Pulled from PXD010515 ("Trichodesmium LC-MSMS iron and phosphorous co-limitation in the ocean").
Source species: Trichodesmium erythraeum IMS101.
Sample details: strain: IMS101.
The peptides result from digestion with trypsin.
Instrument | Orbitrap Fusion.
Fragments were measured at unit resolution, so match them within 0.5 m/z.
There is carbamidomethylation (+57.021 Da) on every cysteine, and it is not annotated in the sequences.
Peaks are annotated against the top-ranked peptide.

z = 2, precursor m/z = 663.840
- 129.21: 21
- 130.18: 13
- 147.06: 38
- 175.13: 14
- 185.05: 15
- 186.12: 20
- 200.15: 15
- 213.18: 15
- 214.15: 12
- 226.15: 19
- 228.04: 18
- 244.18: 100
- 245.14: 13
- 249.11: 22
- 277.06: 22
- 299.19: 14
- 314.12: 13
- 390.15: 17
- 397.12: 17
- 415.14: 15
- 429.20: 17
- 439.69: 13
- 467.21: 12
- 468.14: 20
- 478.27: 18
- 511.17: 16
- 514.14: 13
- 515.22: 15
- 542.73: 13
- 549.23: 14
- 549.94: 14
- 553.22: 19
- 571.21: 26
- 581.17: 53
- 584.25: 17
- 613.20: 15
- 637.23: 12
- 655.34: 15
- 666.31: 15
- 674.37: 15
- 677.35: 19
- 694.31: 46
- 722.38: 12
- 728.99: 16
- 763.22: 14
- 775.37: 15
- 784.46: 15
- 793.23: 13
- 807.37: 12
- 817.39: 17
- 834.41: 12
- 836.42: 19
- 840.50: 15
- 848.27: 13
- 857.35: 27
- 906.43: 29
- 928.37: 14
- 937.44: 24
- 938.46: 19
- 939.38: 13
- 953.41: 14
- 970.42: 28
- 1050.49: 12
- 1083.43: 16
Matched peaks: 244.18: y2, 147.06: y1, 970.42: b8, 857.35: b7, 937.44: y8, 277.06: b2, 249.11: a2, 226.15: y2-H2O, 836.42: y7, 584.25: y5, 390.15: b3, 1083.43: b9, 953.41: b8-NH3, 1050.49: y9
Interpretation: M[+15.9949]EITDHNLLPK, secure
Molecular formula: C57H95N15O19S
Calculated monoisotopic mass: 1325.6649 Da
Matched intensity: 31%
Cleavages seen: 8 of 10
Protein: Clostridial hydrophobic (Tery_2459, Q112A3)
Measured neutral mass: 1325.665 Da